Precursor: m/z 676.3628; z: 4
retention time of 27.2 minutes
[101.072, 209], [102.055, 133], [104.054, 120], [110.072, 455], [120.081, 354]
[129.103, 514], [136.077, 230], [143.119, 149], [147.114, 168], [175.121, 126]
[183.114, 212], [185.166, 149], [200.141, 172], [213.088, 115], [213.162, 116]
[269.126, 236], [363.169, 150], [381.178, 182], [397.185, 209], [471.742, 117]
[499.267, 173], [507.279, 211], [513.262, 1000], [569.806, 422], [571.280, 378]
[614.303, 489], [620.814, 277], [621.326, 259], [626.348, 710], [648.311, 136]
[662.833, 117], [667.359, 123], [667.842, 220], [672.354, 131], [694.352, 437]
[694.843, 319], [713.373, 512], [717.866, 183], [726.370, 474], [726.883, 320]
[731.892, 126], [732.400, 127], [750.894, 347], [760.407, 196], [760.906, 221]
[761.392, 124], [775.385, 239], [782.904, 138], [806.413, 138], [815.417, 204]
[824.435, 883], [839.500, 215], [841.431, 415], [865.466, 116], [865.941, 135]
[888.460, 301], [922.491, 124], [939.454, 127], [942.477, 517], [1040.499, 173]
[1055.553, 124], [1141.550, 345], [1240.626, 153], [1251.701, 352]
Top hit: LRDFGGELHIIPNGQITQVTNHSR [99%]
Modified residues: none; Formula: C117H188N38O36; Explained intensity: 62%; Backbone bonds with an ion: 13 of 23; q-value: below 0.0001; From protein: Small conductance mechanosensitive channel (SAMN02745219_00809, A0A1M6D398)
Fragment matches:
- 101.072: Q immonium
- 102.055: E immonium
- 110.072: H immonium
- 120.081: F immonium
- 175.121: y1
- 269.126: PNG internal
- 397.185: PNGQ internal
- 471.742: y8²⁺
- 507.279: b14³⁺
- 513.262: y4
- 569.806: b10²⁺
- 614.303: y5
- 620.814: y11²⁺
- 621.326: b17³⁺
- 626.348: b11²⁺
- 713.373: y6
- 717.866: y13-NH3²⁺
- 726.370: y13²⁺
- 731.892: b13²⁺
- 732.400: b13²⁺+i
- 760.407: b14²⁺
- 760.906: b14²⁺+i
- 775.385: b7
- 782.904: y14²⁺
- 815.417: b15-H2O²⁺
- 824.435: b15²⁺
- 841.431: y7
- 888.460: b8
- 922.491: b17-H2O²⁺
- 942.477: y8
- 1055.553: y9
- 1240.626: y11
- 1251.701: b11

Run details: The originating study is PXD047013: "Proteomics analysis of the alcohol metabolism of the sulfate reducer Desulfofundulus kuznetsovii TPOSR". Sample: Desulfofundulus sp. TPOSR. Digest: trypsin. Setup: Orbitrap Exploris 480, HCD.